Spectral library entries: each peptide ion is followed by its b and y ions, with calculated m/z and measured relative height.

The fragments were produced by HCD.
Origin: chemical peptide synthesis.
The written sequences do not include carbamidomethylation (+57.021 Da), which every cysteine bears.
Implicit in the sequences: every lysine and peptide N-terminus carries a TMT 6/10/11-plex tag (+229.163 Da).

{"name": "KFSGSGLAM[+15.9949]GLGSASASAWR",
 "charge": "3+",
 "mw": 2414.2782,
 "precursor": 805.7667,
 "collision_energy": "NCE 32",
 "peaks": [[175.1190, 0.231, "y1"], [483.2946, 0.077, "b5(2+)"], [511.8054, 0.385, "b6(2+)"], [519.2674, 0.077, "y4"], [568.3474, 0.769, "b7(2+)"], [603.8660, 1.000, "b8(2+)"], [677.3837, 0.385, "b9(2+)"], [705.8944, 0.461, "b10(2+)"], [748.3737, 0.154, "y7"], [762.4365, 0.231, "b11(2+)"], [790.9471, 0.077, "b12(2+)"], [835.4057, 0.231, "y8"], [892.4272, 0.923, "y9"], [1005.5112, 0.154, "y10"], [1022.6035, 0.077, "b6"], [1062.5327, 0.385, "y11"], [1135.6876, 0.077, "b7"]]}

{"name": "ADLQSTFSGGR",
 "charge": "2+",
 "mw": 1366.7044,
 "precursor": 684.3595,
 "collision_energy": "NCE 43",
 "peaks": [[175.1190, 0.330, "y1"], [232.1404, 0.060, "y2"], [289.1619, 0.110, "y3"], [301.2073, 0.210, "b1"], [376.1939, 0.110, "y4"], [416.2343, 1.000, "b2"], [523.2623, 0.100, "y5"], [529.3184, 0.340, "b3"], [624.3100, 0.080, "y6"], [657.3769, 0.330, "b4"], [711.3420, 0.110, "y7"], [744.4089, 0.160, "b5"], [839.4006, 0.070, "y8"], [845.4566, 0.100, "b6"], [952.4847, 0.370, "y9"], [992.5250, 0.020, "b7"], [1067.5116, 0.080, "y10"], [1079.5570, 0.020, "b8"]]}

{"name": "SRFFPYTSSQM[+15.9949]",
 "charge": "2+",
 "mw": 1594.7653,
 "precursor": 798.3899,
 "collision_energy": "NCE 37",
 "peaks": [[166.0532, 0.614, "y1"], [432.7501, 0.400, "b5(2+)"], [473.3033, 0.286, "b2"], [514.2818, 0.414, "b6(2+)"], [564.8056, 0.428, "b7(2+)"], [608.3217, 0.872, "b8(2+)"], [620.3718, 0.300, "b3"], [651.8376, 0.743, "b9(2+)"], [715.8669, 1.000, "b10(2+)"], [767.4402, 0.886, "b4"], [1027.5563, 0.414, "b6"], [1128.6040, 0.314, "b7"], [1215.6360, 0.271, "b8"], [1302.6680, 0.571, "b9"]]}

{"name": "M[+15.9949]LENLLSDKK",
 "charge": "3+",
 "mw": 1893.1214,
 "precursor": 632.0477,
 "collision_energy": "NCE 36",
 "peaks": [[367.2704, 1.000, "y2(2+)"], [376.2757, 0.130, "y1"], [377.2056, 0.100, "b1"], [424.7839, 0.080, "y3(2+)"], [468.2999, 0.160, "y4(2+)"], [490.2897, 0.030, "b2"], [524.8420, 0.120, "y5(2+)"], [581.3840, 0.080, "y6(2+)"], [619.3323, 0.040, "b3"], [638.4055, 0.180, "y7(2+)"], [702.9268, 0.160, "y8(2+)"], [733.3752, 0.070, "b4"], [733.5336, 0.080, "y2"], [759.4688, 0.260, "y9(2+)"], [846.4592, 0.050, "b5"], [848.5605, 0.040, "y3"], [935.5926, 0.180, "y4"], [959.5433, 0.020, "b6"], [1046.5753, 0.010, "b7"], [1048.6766, 0.060, "y5"], [1161.6023, 0.050, "b8"], [1275.8037, 0.020, "y7"]]}

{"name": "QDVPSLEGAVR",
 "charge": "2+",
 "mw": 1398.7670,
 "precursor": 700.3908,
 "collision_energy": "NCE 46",
 "peaks": [[175.1190, 0.460, "y1"], [266.1479, 0.020, "y5(2+)"], [274.1874, 0.050, "y2"], [345.2245, 0.030, "y3"], [358.2288, 0.200, "b1"], [402.2459, 0.290, "y4"], [473.2557, 1.000, "b2"], [531.2885, 0.030, "y5"], [572.3242, 0.370, "b3"], [644.3726, 0.030, "y6"], [669.3769, 0.040, "b4"], [731.4046, 0.030, "y7"], [756.4089, 0.170, "b5"], [828.4574, 0.160, "y8"], [869.4930, 0.040, "b6"], [927.5258, 0.210, "y9"], [998.5356, 0.010, "b7"], [1042.5527, 0.020, "y10"], [1055.5570, 0.020, "b8"]]}

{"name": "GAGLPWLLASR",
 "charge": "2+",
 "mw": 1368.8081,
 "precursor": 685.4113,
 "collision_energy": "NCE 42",
 "peaks": [[175.1190, 0.400, "y1"], [262.1510, 0.090, "y2"], [287.1917, 0.190, "b1"], [333.1881, 0.100, "y3"], [358.2288, 0.150, "b2"], [373.2214, 0.010, "y6(2+)"], [415.2502, 0.540, "b3"], [446.2722, 0.080, "y4"], [528.3343, 1.000, "b4"], [559.3562, 0.060, "y5"], [625.3871, 0.050, "b5"], [745.4355, 0.030, "y6"], [811.4664, 0.310, "b6"], [842.4883, 0.180, "y7"], [924.5505, 0.090, "b7"], [955.5724, 0.010, "y8"], [1012.5938, 0.030, "y9"], [1037.6345, 0.020, "b8"], [1083.6310, 0.020, "y10"]]}

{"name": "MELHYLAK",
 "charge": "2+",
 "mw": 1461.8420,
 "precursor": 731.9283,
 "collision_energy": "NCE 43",
 "peaks": [[361.2107, 0.270, "b1"], [376.2757, 0.860, "y1"], [447.3128, 0.370, "y2"], [487.3052, 0.050, "y6(2+)"], [490.2533, 1.000, "b2"], [560.3969, 0.330, "y3"], [603.3373, 0.580, "b3"], [723.4603, 0.330, "y4"], [740.3962, 0.420, "b4"], [860.5192, 0.130, "y5"], [903.4596, 0.170, "b5"], [973.6032, 0.070, "y6"], [1016.5436, 0.050, "b6"], [1087.5808, 0.050, "b7"]]}

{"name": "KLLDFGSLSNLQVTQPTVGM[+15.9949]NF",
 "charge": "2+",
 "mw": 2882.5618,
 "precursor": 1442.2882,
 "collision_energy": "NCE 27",
 "peaks": [[280.1292, 0.020, "y2"], [427.1646, 0.030, "y3"], [484.1860, 0.040, "y4"], [583.2545, 0.070, "y5"], [587.4281, 0.040, "b1"], [700.5121, 0.020, "b2"], [781.3549, 1.000, "y7"], [813.5963, 0.050, "b3"], [823.9977, 0.030, "b11(2+)"], [888.0270, 0.090, "b12(2+)"], [909.4135, 0.090, "y8"], [928.6232, 0.150, "b4"], [937.5612, 0.140, "b13(2+)"], [988.0851, 0.080, "b14(2+)"], [1010.4612, 0.080, "y9"], [1052.1144, 0.260, "b15(2+)"], [1075.6915, 0.040, "b5"], [1100.6407, 0.020, "b16(2+)"], [1109.5295, 0.030, "y10"], [1132.7130, 0.010, "b6"], [1151.1646, 0.070, "b17(2+)"], [1200.6987, 0.130, "b18(2+)"], [1229.2095, 0.030, "b19(2+)"], [1237.5881, 0.020, "y11"], [1302.7272, 0.040, "b20(2+)"], [1332.8291, 0.040, "b8"], [1359.7487, 0.040, "b21(2+)"], [1419.8612, 0.020, "b9"], [1533.9041, 0.020, "b10"], [1646.9882, 0.040, "b11"], [1775.0468, 0.030, "b12"], [1874.1151, 0.040, "b13"], [1975.1628, 0.020, "b14"]]}

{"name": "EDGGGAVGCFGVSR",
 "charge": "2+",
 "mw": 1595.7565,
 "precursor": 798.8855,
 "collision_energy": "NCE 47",
 "peaks": [[175.1190, 1.000, "y1"], [262.1510, 0.230, "y2"], [359.2128, 0.440, "b1"], [361.2194, 0.060, "y3"], [418.2408, 0.140, "y4"], [474.2397, 0.500, "b2"], [531.2612, 0.100, "b3"], [565.3093, 0.100, "y5"], [588.2827, 0.140, "b4"], [645.3041, 0.520, "b5"], [716.3412, 0.690, "b6"], [725.3399, 0.020, "y6"], [782.3614, 0.060, "y7"], [815.4097, 0.160, "b7"], [872.4312, 0.150, "b8"], [881.4298, 0.030, "y8"], [952.4669, 0.010, "y9"], [1009.4884, 0.010, "y10"], [1032.4618, 0.050, "b9"], [1066.5099, 0.020, "y11"], [1123.5312, 0.140, "y12"], [1238.5582, 0.010, "y13"]]}

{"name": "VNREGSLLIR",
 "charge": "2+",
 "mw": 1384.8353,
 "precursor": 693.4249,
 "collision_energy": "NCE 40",
 "peaks": [[175.1190, 1.000, "y1"], [288.2030, 0.070, "y2"], [301.2052, 0.020, "y5(2+)"], [329.2386, 0.120, "b1"], [393.2270, 0.020, "b5(2+)"], [401.2871, 0.020, "y3"], [436.7430, 0.070, "b6(2+)"], [443.2816, 0.060, "b2"], [472.2878, 0.030, "y8(2+)"], [493.2850, 0.170, "b7(2+)"], [514.3712, 0.020, "y4"], [529.3093, 0.020, "y9(2+)"], [549.8271, 0.200, "b8(2+)"], [599.3827, 0.030, "b3"], [601.4032, 0.020, "y5"], [606.3691, 0.090, "b9(2+)"], [658.4246, 0.150, "y6"], [787.4672, 0.090, "y7"], [872.4788, 0.040, "b6"], [985.5628, 0.110, "b7"], [1057.6113, 0.030, "y9"], [1098.6469, 0.160, "b8"]]}

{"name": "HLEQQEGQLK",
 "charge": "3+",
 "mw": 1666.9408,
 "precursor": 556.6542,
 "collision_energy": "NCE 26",
 "peaks": [[305.1815, 0.143, "b3(2+)"], [369.2108, 0.428, "b4(2+)"], [376.2757, 1.000, "y1"], [433.2401, 0.857, "b5(2+)"], [480.3132, 0.286, "b2"], [489.3598, 1.000, "y2"], [497.7614, 1.000, "b6(2+)"], [526.2722, 0.428, "b7(2+)"], [590.3014, 0.571, "b8(2+)"], [609.3558, 0.428, "b3"], [617.4184, 0.286, "y3"], [674.4398, 1.000, "y4"], [737.4144, 0.428, "b4"], [803.4824, 0.286, "y5"], [865.4730, 0.143, "b5"], [1051.5370, 0.143, "b7"]]}

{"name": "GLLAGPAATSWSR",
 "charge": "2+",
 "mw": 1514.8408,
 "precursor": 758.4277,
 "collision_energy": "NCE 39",
 "peaks": [[175.1190, 0.410, "y1"], [262.1510, 0.130, "y2"], [287.1917, 0.650, "b1"], [400.2757, 1.000, "b2"], [448.2303, 0.090, "y3"], [513.3598, 0.810, "b3"], [535.2623, 0.110, "y4"], [584.3969, 0.580, "b4"], [636.3100, 0.100, "y5"], [641.4184, 0.700, "b5"], [707.3471, 0.080, "y6"], [778.3842, 0.050, "y7"], [809.5082, 0.240, "b7"], [875.4370, 0.270, "y8"], [880.5453, 0.240, "b8"], [932.4584, 0.560, "y9"], [981.5930, 0.120, "b9"], [1003.4955, 0.610, "y10"], [1068.6251, 0.150, "b10"], [1116.5796, 0.320, "y11"], [1229.6637, 0.090, "y12"]]}